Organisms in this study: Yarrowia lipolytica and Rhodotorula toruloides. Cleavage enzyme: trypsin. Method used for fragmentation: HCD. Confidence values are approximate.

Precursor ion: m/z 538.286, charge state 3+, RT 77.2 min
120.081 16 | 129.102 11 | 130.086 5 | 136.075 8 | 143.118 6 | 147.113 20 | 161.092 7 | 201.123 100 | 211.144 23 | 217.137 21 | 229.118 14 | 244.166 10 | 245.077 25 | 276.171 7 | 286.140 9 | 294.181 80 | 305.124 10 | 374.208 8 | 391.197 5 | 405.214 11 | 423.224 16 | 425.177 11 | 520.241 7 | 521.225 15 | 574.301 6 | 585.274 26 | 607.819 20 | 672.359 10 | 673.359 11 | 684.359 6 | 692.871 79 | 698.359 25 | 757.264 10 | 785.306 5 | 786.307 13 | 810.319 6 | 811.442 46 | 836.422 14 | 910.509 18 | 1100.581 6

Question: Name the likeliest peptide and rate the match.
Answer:
1) DIGLNW[+3.9949]VILGHSER (0.90)

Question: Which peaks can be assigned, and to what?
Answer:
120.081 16 ? | 129.102 11 ? | 130.086 5 ? | 136.075 8 ? | 143.118 6 ? | 147.113 20 ? | 161.092 7 ? | 201.123 100 a2 | 211.144 23 ? | 217.137 21 ? | 229.118 14 b2 | 244.166 10 ? | 245.077 25 ? | 276.171 7 ? | 286.140 9 b3 | 294.181 80 ? | 305.124 10 int. NW[+3.9949] | 374.208 8 ? | 391.197 5 y3 | 405.214 11 ? | 423.224 16 ? | 425.177 11 ? | 520.241 7 ? | 521.225 15 ? | 574.301 6 ? | 585.274 26 y5 | 607.819 20 y10(2+) | 672.359 10 ? | 673.359 11 ? | 684.359 6 y12-NH3(2+) | 692.871 79 y12(2+) | 698.359 25 y6 | 757.264 10 ? | 785.306 5 ? | 786.307 13 ? | 810.319 6 ? | 811.442 46 y7 | 836.422 14 ? | 910.509 18 y8 | 1100.581 6 y9